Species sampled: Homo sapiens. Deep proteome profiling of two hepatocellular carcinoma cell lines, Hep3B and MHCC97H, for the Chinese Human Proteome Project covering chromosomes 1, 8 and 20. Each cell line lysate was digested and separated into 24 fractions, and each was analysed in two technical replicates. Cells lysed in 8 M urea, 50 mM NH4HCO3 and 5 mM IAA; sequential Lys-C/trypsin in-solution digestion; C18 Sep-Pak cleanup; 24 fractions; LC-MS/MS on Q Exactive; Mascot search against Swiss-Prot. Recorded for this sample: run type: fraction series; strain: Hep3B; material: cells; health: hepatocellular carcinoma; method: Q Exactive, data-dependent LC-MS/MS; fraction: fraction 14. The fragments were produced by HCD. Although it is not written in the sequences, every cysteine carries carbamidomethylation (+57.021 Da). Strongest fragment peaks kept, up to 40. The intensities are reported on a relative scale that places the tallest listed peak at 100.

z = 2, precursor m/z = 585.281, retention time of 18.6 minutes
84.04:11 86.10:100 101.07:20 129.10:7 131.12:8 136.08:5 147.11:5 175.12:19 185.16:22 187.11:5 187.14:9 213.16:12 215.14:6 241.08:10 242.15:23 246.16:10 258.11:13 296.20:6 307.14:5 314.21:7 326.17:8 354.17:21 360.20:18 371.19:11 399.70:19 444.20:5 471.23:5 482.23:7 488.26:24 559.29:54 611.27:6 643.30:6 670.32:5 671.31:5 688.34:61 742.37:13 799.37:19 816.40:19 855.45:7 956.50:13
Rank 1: [-17.0265]-QELQEAQNAR
Match confidence: 0.99
Chemical formula: C47H76N16O19 | Calculated monoisotopic mass: 1168.5473 Da | Neutral mass: 1168.547 Da | Stretches of unproven order: Q1-E2
Interpreted peaks: 84.04 a(1), 86.10 imm L/I, 101.07 imm Q, 175.12 y(1), 241.08 b(2), 242.15 LQ internal, 246.16 y(2), 258.11 QE internal, 326.17 a(3), 354.17 b(3), 360.20 y(3), 371.19 ELQ internal, 399.70 y(7)-H2O++, 471.23 y(4)-NH3, 482.23 b(4), 488.26 y(4), 559.29 y(5), 611.27 b(5), 670.32 y(6)-H2O, 671.31 y(6)-NH3, 688.34 y(6), 799.37 y(7)-NH3, 816.40 y(7)